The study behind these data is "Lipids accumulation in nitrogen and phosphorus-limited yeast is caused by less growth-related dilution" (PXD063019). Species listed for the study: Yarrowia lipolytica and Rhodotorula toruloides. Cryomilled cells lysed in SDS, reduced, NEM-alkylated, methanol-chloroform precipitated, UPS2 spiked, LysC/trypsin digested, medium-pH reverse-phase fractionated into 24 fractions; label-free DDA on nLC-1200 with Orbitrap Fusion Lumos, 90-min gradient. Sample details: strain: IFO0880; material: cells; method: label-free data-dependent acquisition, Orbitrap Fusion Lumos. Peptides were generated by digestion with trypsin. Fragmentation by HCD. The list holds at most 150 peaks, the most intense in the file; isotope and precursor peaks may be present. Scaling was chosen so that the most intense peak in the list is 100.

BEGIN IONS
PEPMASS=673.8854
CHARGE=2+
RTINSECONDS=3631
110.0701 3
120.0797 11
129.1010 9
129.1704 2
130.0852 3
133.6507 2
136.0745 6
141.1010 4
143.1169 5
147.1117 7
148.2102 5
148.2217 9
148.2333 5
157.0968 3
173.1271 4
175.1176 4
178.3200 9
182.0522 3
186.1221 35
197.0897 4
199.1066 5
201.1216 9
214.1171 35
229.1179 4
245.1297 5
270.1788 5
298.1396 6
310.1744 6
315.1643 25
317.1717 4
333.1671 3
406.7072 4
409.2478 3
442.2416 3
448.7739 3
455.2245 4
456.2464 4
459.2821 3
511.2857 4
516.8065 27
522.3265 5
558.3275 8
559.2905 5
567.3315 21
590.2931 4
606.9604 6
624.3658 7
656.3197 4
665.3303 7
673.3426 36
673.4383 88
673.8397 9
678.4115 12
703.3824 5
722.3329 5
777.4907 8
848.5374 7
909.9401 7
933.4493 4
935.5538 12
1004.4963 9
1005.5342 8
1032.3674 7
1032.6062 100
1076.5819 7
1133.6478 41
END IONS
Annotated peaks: 1032.6062 (y10); 1133.6478 (y11); 214.1171 (b2); 186.1221 (a2); 516.8065 (y10(2+)); 315.1643 (b3); 567.3315 (y11(2+)); 935.5538 (y9); 678.4115 (y6); 129.1010 (y1-18); 201.1216 (int(VT)); 777.4907 (y7); 558.3275 (y11-18(2+)); 147.1117 (y1); 848.5374 (y8); 298.1396 (b3-17); 136.0745 (Y immonium); 310.1744 (y2); 522.3265 (y4); 199.1066 (int(TP)); 270.1788 (int(GVI)); 197.0897 (b2-17); 511.2857 (int(PSAVGV)); 173.1271 (int(VT-28)); 409.2478 (y3); 459.2821 (y9-18(2+)); 157.0968 (int(VG)); 130.0852 (y1-17)
Peptide candidates: {"NVTPSAVGVIVYK": "99%"}
Chemical formula: C62H103N15O18
Backbone bonds with an ion: 10 of 12
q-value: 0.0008
Organism: Rhodotorula toruloides
Residues the ladder does not order: N1-V2, G8-V9